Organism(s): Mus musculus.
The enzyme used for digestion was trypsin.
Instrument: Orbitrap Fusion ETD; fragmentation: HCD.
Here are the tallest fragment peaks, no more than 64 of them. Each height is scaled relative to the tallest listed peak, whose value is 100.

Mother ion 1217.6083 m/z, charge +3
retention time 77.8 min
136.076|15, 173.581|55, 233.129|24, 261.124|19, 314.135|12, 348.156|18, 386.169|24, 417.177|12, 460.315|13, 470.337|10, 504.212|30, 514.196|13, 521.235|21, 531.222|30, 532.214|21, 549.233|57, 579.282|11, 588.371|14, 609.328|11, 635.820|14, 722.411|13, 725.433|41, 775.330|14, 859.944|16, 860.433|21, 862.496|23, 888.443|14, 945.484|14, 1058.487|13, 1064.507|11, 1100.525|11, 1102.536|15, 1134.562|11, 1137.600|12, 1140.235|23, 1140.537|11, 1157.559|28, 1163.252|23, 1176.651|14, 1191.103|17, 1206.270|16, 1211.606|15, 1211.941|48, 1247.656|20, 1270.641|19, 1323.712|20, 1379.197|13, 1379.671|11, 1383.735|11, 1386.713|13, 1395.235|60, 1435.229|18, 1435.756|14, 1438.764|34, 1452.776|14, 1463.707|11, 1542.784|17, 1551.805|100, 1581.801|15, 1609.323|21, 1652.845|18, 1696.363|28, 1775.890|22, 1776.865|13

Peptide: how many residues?
Residues: 32.

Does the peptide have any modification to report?
No, nothing to report.

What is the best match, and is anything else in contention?
YPSSNPESPVVILYSEIGHEEFSNIHHQLISK
Probability correct: 0.98
Other candidates: none

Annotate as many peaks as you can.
[(460.32, "y4"), (588.37, "y5"), (725.43, "y6"), (862.50, "y7"), (1176.65, "y10"), (1323.71, "y11"), (1452.78, "y12"), (1581.80, "y13"), (859.94, "y14^2"), (1775.89, "y15"), (888.44, "y15^2"), (1134.56, "y19^2"), (1191.10, "y20^2"), (1247.66, "y21^2"), (1395.24, "y24^2"), (1438.76, "y25^2"), (1551.81, "y27^2"), (261.12, "b2"), (348.16, "b3"), (549.23, "b5"), (775.33, "b7"), (1058.49, "b10"), (1157.56, "b11"), (1270.64, "b12"), (1383.74, "b13"), (1463.71, "b26^2"), (1435.76, "y12-NH3"), (1386.71, "y24-NH3^2"), (1542.78, "y27-H2O^2"), (417.18, "b4-H2O"), (531.22, "b5-H2O"), (532.21, "b5-NH3"), (1140.54, "b11-NH3"), (233.13, "a2"), (521.24, "a5"), (1211.61, "prec-H2O^3"), (1211.94, "prec-NH3^3"), (314.14, "internal PES"), (386.17, "internal PSSN"), (609.33, "internal PESPVV"), (136.08, "immonium Y")]

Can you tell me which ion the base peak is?
The signal at m/z 1551.805 corresponds to y27^2, namely the last 27 residues (PESPVVILYSEIGHEEFSNIHHQLISK), charge 2+.

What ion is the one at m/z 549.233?
What appears at m/z 549.233 is b5, namely the first 5 residues (YPSSN), charge 1+.

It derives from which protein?
UDP-glucose:glycoprotein glucosyltransferase 1 (Uggt1, Q6P5E4), residues 186 to 217.